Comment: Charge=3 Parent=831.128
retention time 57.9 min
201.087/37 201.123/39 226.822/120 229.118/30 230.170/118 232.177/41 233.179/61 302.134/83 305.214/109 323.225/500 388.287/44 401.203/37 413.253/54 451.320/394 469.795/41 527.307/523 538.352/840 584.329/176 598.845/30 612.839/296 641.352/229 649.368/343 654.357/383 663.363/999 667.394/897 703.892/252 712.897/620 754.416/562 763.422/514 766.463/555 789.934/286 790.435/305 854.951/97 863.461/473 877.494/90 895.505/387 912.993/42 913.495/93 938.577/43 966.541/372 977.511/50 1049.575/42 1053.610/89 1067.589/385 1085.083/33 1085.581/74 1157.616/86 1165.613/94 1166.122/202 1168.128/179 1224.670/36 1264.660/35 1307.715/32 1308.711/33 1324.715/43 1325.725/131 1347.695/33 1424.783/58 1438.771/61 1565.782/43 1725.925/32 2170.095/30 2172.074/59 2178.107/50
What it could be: unassigned
Observed mass: 2490.362 Da

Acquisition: Digestion protease: trypsin. Data acquired on Orbitrap Fusion Lumos.